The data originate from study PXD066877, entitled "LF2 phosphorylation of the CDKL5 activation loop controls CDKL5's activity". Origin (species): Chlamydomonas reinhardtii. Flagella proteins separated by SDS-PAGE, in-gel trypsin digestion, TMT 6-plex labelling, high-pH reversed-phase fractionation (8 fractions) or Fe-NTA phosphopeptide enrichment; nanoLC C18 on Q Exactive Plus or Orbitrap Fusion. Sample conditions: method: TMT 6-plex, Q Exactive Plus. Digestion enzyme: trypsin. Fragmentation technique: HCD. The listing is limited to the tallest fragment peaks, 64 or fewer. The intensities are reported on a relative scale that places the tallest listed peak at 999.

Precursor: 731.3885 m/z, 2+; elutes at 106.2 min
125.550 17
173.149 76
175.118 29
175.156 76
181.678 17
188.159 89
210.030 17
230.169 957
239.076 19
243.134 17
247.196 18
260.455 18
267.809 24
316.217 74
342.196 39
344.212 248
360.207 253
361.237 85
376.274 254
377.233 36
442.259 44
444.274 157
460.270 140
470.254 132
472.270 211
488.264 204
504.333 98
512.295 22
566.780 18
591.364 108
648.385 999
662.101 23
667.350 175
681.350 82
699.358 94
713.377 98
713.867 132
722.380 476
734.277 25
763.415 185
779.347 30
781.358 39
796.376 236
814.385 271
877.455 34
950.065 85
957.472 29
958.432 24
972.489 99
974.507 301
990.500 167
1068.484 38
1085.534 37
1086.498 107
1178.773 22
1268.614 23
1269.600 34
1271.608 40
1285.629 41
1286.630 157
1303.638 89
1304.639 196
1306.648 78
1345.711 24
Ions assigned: 230.17 [intact tag], 316.22 [a1], 344.21 [b1], 376.27 [y1], 444.27 [a2], 472.27 [b2], 504.33 [y2], 591.36 [y3], 648.39 [y4], 681.35 [b4-H2O], 699.36 [b4], 722.38 [precursor-H2O^2], 763.42 [y5], 796.38 [b5-H2O], 814.39 [b5], 877.46 [y6], 958.43 [b7], 972.49 [y7-H2O], 990.50 [y7], 1068.48 [b8-H2O], 1086.50 [b8]
Interpretation: [TMT6plex]-NQP[Oxidation]NDGSQK[TMT6plex] (65%)